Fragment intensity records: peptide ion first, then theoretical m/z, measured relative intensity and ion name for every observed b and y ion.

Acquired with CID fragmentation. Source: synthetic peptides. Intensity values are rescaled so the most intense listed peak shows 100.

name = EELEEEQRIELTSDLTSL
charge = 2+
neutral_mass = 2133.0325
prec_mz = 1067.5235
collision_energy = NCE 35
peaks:
320.182 / 3 y3, 372.177 / 3 b3, 433.266 / 4 y4, 501.219 / 5 b4, 548.293 / 5 y5, 578.778 / 1 b9^2+
624.346 / 1 y11^2+, 630.262 / 2 b5, 635.325 / 21 y6, 643.299 / 1 b10^2+, 688.375 / 1 y12^2+, 699.841 / 4 b11^2+
736.372 / 35 y7, 750.365 / 9 b12^2+, 759.304 / 5 b6, 817.418 / 1 y14^2+, 849.456 / 38 y8, 881.939 / 3 y15^2+
887.363 / 6 b7, 907.936 / 39 b15^2+, 938.481 / 7 y16^2+, 978.499 / 24 y9, 1043.464 / 18 b8, 1091.583 / 6 y10
1156.548 / 51 b9, 1247.684 / 9 y11, 1285.591 / 76 b10, 1375.743 / 7 y12, 1398.675 / 100 b11, 1499.722 / 61 b12
1504.785 / 5 y13, 1586.754 / 16 b13, 1633.828 / 4 y14, 1701.781 / 10 b14, 1762.870 / 1 y15, 1814.865 / 13 b15
1875.955 / 1 y16, 1915.913 / 1 b16
//

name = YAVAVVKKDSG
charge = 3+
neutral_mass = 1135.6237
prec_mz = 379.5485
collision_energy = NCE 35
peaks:
163.071 / 1 y2, 203.600 / 1 y4^2+, 235.108 / 11 b2, 267.648 / 1 y5^2+, 278.098 / 1 y3, 317.182 / 1 y6^2+
334.176 / 1 b3, 366.716 / 2 y7^2+, 402.235 / 10 y8^2+, 405.213 / 1 b4, 406.193 / 1 y4, 430.274 / 1 b8^2+
451.769 / 100 y9^2+, 487.287 / 84 y10^2+, 487.787 / 84 b9^2+, 504.282 / 1 b5, 531.303 / 1 b10^2+, 534.288 / 1 y5
603.350 / 1 b6, 633.357 / 1 y6, 731.445 / 1 b7, 732.425 / 1 y7, 803.462 / 1 y8
//

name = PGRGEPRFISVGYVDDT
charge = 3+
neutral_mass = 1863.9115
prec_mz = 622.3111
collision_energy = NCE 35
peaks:
235.092 / 3 y2, 249.127 / 1 b5^2+, 311.183 / 1 b3, 350.119 / 4 y3, 368.204 / 1 b4, 449.188 / 7 y4
449.238 / 7 b8^2+, 497.247 / 17 b5, 505.780 / 20 b9^2+, 549.296 / 10 b10^2+, 594.299 / 4 b6, 598.830 / 19 b11^2+
612.251 / 3 y5, 627.341 / 5 b12^2+, 669.273 / 5 y6, 684.843 / 1 y12^2+, 708.873 / 46 b13^2+, 749.365 / 1 y13^2+
750.401 / 1 b7, 758.407 / 100 b14^2+, 768.341 / 2 y7, 815.920 / 65 b15^2+, 855.373 / 4 y8, 873.434 / 71 b16^2+
897.469 / 1 b8, 968.457 / 1 y9, 1010.553 / 1 b9, 1097.585 / 1 b10, 1115.526 / 1 y10, 1368.679 / 1 y12
//

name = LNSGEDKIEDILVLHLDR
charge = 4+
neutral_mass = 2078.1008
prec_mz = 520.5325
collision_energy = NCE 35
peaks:
175.119 / 1 y1, 202.119 / 1 y3^2+, 218.462 / 1 y5^3+, 228.134 / 7 b2, 251.485 / 1 y6^3+, 270.648 / 1 y4^2+
289.180 / 1 y7^3+, 290.146 / 1 y2, 315.166 / 1 b3, 327.190 / 2 y5^2+, 365.217 / 1 y9^3+, 372.188 / 1 b4
372.680 / 1 b7^2+, 376.724 / 2 y6^2+, 403.230 / 2 y3, 408.231 / 1 y10^3+, 429.222 / 1 b8^2+, 433.266 / 4 y7^2+
445.926 / 2 y11^3+, 488.624 / 3 y12^3+, 489.808 / 5 y8^2+, 501.230 / 2 b5, 526.966 / 4 y13^3+, 540.289 / 3 y4
547.322 / 10 y9^2+, 551.257 / 1 b10^2+, 559.633 / 1 b15^3+, 569.981 / 3 y14^3+, 588.988 / 17 y15^3+, 597.328 / 1 b16^3+
607.799 / 1 b11^2+, 616.257 / 1 b6, 617.999 / 100 y16^3+, 635.670 / 1 b17^3+, 653.373 / 3 y5, 656.013 / 9 y17^3+
664.341 / 1 b12^2+, 668.385 / 2 y11^2+, 713.875 / 1 b13^2+, 732.433 / 1 y12^2+, 744.352 / 1 b7, 752.441 / 1 y6
770.417 / 1 b14^2+, 789.946 / 1 y13^2+, 854.467 / 1 y14^2+, 857.436 / 1 b8, 865.525 / 1 y7, 882.978 / 1 y15^2+
895.488 / 1 b16^2+, 926.494 / 1 y16^2+, 1093.636 / 1 y9, 1101.506 / 1 b10, 1214.590 / 1 b11, 1426.742 / 1 b13
//

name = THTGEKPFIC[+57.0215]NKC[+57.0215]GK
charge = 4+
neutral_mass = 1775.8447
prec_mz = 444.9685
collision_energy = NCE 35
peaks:
147.113 / 1 y1, 199.095 / 1 b4^2+, 204.134 / 1 y2, 239.114 / 21 b2, 246.634 / 1 y4^2+, 251.129 / 1 b7^3+
256.116 / 1 y6^3+, 327.664 / 1 b6^2+, 340.162 / 3 b3, 364.165 / 5 y3, 375.184 / 48 y9^3+, 376.190 / 11 b7^2+
383.670 / 3 y6^2+, 391.190 / 1 b10^3+, 397.183 / 1 b4, 417.883 / 4 y10^3+, 479.904 / 15 y12^3+, 492.260 / 2 y4
506.267 / 3 b9^2+, 513.747 / 100 y8^2+, 525.247 / 1 b13^3+, 526.226 / 12 b5, 559.273 / 7 y14^3+, 562.273 / 73 y9^2+
586.282 / 1 b10^2+, 606.303 / 3 y5, 626.320 / 2 y10^2+, 643.303 / 1 b11^2+, 654.321 / 5 b6, 690.842 / 1 y11^2+
707.351 / 1 b12^2+, 719.352 / 1 y12^2+, 751.373 / 1 b7, 766.333 / 3 y6, 769.876 / 1 y13^2+, 838.406 / 1 y14^2+
879.418 / 1 y7, 898.442 / 1 b8, 1011.526 / 1 b9, 1026.486 / 1 y8, 1123.539 / 1 y9
//

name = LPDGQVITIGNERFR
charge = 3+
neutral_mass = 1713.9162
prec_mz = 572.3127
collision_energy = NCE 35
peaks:
175.119 / 1 y1, 211.144 / 2 b2, 239.648 / 2 y3^2+, 304.169 / 1 y4^2+, 322.187 / 1 y2, 326.171 / 2 b3
361.191 / 1 y5^2+, 383.193 / 1 b4, 389.701 / 1 y6^2+, 446.243 / 1 y7^2+, 478.288 / 1 y3, 496.767 / 7 y8^2+
511.251 / 2 b5, 553.309 / 15 y9^2+, 602.844 / 17 y10^2+, 607.331 / 1 y4, 610.320 / 3 b6, 666.873 / 9 y11^2+
695.383 / 35 y12^2+, 697.375 / 1 b13^2+, 721.374 / 1 y5, 723.404 / 1 b7, 752.897 / 71 y13^2+, 770.910 / 1 b14^2+
778.395 / 1 y6, 801.423 / 100 y14^2+, 824.451 / 1 b8, 891.480 / 1 y7, 937.535 / 1 b9, 992.527 / 1 y8
994.557 / 1 b10, 1105.611 / 1 y9, 1108.600 / 1 b11, 1237.642 / 1 b12
//

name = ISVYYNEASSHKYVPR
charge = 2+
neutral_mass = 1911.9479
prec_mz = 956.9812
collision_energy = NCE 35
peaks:
272.172 / 10 y2, 300.192 / 1 b3, 371.240 / 25 y3, 463.255 / 2 b4, 487.264 / 1 y8^2+, 522.783 / 3 y9^2+
534.303 / 54 y4, 587.304 / 2 y10^2+, 626.286 / 4 b11^2+, 626.318 / 4 b5, 644.326 / 15 y11^2+, 662.398 / 49 y5
690.333 / 1 b12^2+, 725.857 / 43 y12^2+, 740.361 / 3 b6, 771.865 / 1 b13^2+, 799.457 / 49 y6, 807.389 / 56 y13^2+
821.399 / 2 b14^2+, 856.923 / 54 y14^2+, 869.404 / 9 b7, 886.489 / 47 y7, 900.439 / 32 y15^2+, 940.441 / 3 b8
973.521 / 73 y8, 1027.473 / 4 b9, 1044.558 / 100 y9, 1114.505 / 1 b10, 1173.601 / 44 y10, 1251.564 / 19 b11
1287.644 / 76 y11, 1379.659 / 47 b12, 1450.707 / 42 y12, 1542.722 / 17 b13, 1613.771 / 17 y13, 1641.791 / 62 b14
1712.839 / 1 y14, 1738.844 / 3 b15, 1799.871 / 1 y15
//

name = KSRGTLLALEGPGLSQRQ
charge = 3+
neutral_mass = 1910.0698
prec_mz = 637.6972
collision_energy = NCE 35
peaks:
215.132 / 20 b4^2+, 216.122 / 1 y3^2+, 216.134 / 1 b2, 259.638 / 1 y4^2+, 265.656 / 1 b5^2+, 303.178 / 5 y2
316.180 / 1 y5^2+, 322.198 / 1 b6^2+, 372.235 / 4 b3, 378.740 / 10 b7^2+, 393.217 / 59 y7^2+, 414.259 / 18 b8^2+
421.728 / 32 y8^2+, 429.257 / 1 b4, 431.236 / 11 y3, 470.801 / 45 b9^2+, 486.249 / 10 y9^2+, 518.268 / 55 y4
530.305 / 1 b5, 535.322 / 100 b10^2+, 542.791 / 10 y10^2+, 563.833 / 65 b11^2+, 578.309 / 3 y11^2+, 612.359 / 14 b12^2+
631.352 / 12 y5, 640.870 / 1 b13^2+, 643.389 / 3 b6, 688.374 / 23 y6, 691.394 / 2 y13^2+, 697.412 / 69 b14^2+
740.928 / 8 b15^2+, 741.917 / 9 y14^2+, 756.473 / 13 b7, 770.428 / 5 y15^2+, 785.426 / 88 y7, 804.957 / 12 b16^2+
827.510 / 20 b8, 842.448 / 81 y8, 883.008 / 39 b17^2+, 891.995 / 5 y17^2+, 940.594 / 12 b9, 971.490 / 26 y9
1069.636 / 22 b10, 1084.575 / 5 y10, 1126.658 / 20 b11, 1155.612 / 2 y11, 1268.696 / 1 y12, 1280.732 / 1 b13
1381.780 / 1 y13
//

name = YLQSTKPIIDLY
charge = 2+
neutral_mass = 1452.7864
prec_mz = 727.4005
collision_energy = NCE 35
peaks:
277.155 / 7 b2, 295.165 / 17 y2, 361.198 / 1 b6^2+, 405.213 / 15 b3, 409.724 / 1 b7^2+, 410.192 / 9 y3
431.258 / 1 y7^2+, 466.266 / 1 b8^2+, 492.245 / 5 b4, 523.276 / 9 y4, 525.297 / 1 y9^2+, 580.322 / 100 b10^2+
589.327 / 11 y10^2+, 593.293 / 22 b5, 636.864 / 92 b11^2+, 645.869 / 2 y11^2+, 721.388 / 1 b6, 733.413 / 11 y6
818.441 / 1 b7, 861.508 / 16 y7, 931.525 / 18 b8, 962.556 / 7 y8, 1044.609 / 39 b9, 1049.588 / 20 y9
1159.636 / 51 b10, 1177.646 / 7 y10, 1272.720 / 6 b11, 1290.730 / 1 y11
//

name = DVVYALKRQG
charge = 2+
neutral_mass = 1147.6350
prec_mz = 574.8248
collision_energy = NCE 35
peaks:
204.098 / 2 y2, 215.103 / 32 b2, 301.193 / 3 y5^2+, 314.171 / 30 b3, 336.711 / 10 y6^2+, 360.199 / 35 y3
395.229 / 1 b7^2+, 418.243 / 74 y7^2+, 467.777 / 100 y8^2+, 473.279 / 6 b8^2+, 477.234 / 9 b4, 488.294 / 47 y4
517.311 / 44 y9^2+, 537.309 / 10 b9^2+, 548.271 / 19 b5, 601.378 / 54 y5, 661.356 / 7 b6, 672.415 / 80 y6
789.451 / 1 b7, 835.478 / 82 y7, 934.547 / 18 y8, 945.552 / 12 b8, 1033.615 / 1 y9, 1073.610 / 1 b9
//

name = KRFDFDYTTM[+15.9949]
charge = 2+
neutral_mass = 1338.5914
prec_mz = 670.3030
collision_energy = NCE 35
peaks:
267.101 / 40 y2, 285.203 / 4 b2, 368.149 / 11 y3, 405.201 / 1 b6^2+, 432.272 / 3 b3, 486.732 / 6 b7^2+
531.212 / 32 y4, 537.256 / 15 b8^2+, 547.299 / 54 b4, 587.780 / 55 b9^2+, 606.255 / 9 y9^2+, 646.239 / 4 y5
694.367 / 16 b5, 793.307 / 19 y6, 809.394 / 100 b6, 908.334 / 1 y7, 972.457 / 48 b7, 1055.403 / 32 y8
1073.505 / 31 b8, 1174.553 / 21 b9, 1211.504 / 5 y9
//

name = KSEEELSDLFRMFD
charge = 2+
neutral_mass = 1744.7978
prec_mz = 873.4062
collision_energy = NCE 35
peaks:
281.113 / 2 y2, 345.177 / 3 b3, 402.193 / 1 b7^2+, 412.154 / 2 y3, 472.221 / 1 y7^2+, 474.219 / 5 b4
516.248 / 1 b9^2+, 568.255 / 32 y4, 572.279 / 1 y9^2+, 589.782 / 1 b10^2+, 603.262 / 10 b5, 667.833 / 43 b11^2+
701.321 / 1 y11^2+, 715.323 / 38 y5, 716.346 / 29 b6, 733.353 / 34 b12^2+, 765.843 / 1 y12^2+, 803.378 / 13 b7
806.887 / 99 b13^2+, 809.359 / 2 y13^2+, 828.407 / 100 y6, 918.405 / 58 b8, 943.434 / 35 y7, 1030.466 / 89 y8
1031.489 / 45 b9, 1143.550 / 56 y9, 1178.558 / 18 b10, 1272.593 / 32 y10, 1334.659 / 8 b11, 1401.635 / 18 y11
1465.699 / 3 b12, 1530.678 / 20 y12, 1612.768 / 1 b13, 1617.710 / 48 y13
//